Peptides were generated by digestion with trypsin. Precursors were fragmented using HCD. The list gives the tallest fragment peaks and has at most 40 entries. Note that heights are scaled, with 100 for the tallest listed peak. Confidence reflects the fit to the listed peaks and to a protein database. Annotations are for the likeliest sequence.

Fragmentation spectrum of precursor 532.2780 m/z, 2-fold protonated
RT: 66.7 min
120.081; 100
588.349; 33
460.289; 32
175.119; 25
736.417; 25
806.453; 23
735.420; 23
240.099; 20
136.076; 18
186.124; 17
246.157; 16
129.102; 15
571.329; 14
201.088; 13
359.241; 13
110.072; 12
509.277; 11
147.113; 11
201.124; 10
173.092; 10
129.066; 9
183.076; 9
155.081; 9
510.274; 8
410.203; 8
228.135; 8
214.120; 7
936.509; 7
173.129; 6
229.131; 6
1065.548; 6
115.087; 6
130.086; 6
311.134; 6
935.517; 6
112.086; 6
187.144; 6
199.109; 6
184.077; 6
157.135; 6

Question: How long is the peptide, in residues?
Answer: Length: 9 residues.

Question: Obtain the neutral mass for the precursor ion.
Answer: 1062.541 Da, which is the difference m/z − 1.00728 multiplied by 2.

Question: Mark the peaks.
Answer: 112.086 (imm(R-NH3)), 120.081 (imm(F)), 175.119 (y1), 229.131 (y2-NH3), 240.099 (b2-H2O), 246.157 (y2), 311.134 (b3-H2O), 359.241 (y3), 460.289 (y4), 588.349 (y5), 735.420 (y6), 806.453 (y7)

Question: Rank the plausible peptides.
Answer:
1. EQAFQTIAR - 99%

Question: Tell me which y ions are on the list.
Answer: y1, y2, y3, y4, y5, y6 and y7.

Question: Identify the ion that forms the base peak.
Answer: m/z 120.081 is due to imm(F), that is, the immonium ion of phenylalanine.

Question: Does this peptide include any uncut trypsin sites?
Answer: No site was missed.